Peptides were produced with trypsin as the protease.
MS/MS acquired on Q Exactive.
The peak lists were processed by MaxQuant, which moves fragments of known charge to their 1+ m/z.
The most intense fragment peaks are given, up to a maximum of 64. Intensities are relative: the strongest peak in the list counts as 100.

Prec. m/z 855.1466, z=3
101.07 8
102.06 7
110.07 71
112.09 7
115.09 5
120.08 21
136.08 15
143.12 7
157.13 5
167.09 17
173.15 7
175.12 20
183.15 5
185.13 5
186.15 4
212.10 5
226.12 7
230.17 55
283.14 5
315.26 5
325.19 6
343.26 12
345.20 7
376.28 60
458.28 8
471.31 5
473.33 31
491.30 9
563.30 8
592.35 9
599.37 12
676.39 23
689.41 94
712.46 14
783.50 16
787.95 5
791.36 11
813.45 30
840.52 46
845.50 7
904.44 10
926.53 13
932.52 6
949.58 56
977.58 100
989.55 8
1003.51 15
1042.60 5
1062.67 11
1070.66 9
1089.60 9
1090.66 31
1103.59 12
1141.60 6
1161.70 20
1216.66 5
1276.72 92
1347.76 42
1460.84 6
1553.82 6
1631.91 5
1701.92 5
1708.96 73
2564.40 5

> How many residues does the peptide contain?
Peptide length = 21 residues.

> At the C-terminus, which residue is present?
Lysine [K].

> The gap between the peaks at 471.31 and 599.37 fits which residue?
Taking the difference yields 128.06, in agreement with glutamine (Q), residue mass 128.06.

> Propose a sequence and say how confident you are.
(tmt)-LQQIAGHIADALNGSGVPTDK(tmt) - 99%

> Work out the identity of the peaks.
Imm-Q at 101.07, Imm-H at 110.07, int. IA-CO at 157.13, int. IA at 185.13, whole tag at 230.17, a1+ at 315.26, b1+ at 343.26, y1+ at 376.28, b2+ at 471.31, y2+ at 491.30, y3+ at 592.35, b3+ at 599.37, y4+ at 689.41, b4+ at 712.46, b5+ at 783.50, b13++ at 787.95, b6+ at 840.52, y6+ at 845.50, y7+ at 932.52, a7+ at 949.58, b7+ at 977.58, y8+ at 989.55, a8+ at 1062.67, b8+ at 1090.66, y9+ at 1103.59, b9+ at 1161.70, y10+ at 1216.66, b10+ at 1276.72, b11+ at 1347.76, b12+ at 1460.84, b14+ at 1631.91, b15-NH3+ at 1701.92

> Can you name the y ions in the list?
y1, y2, y3, y4, y6, y7, y8, y9 and y10.

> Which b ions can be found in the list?
b1, b2, b3, b4, b5, b6, b7, b8, b9, b10, b11, b12, b13 and b14.

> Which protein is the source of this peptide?
Glycine--tRNA ligase beta subunit (glyS, Q0KEA0), residues 381 to 401.

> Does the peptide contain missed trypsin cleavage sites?
Missed cleavages: none.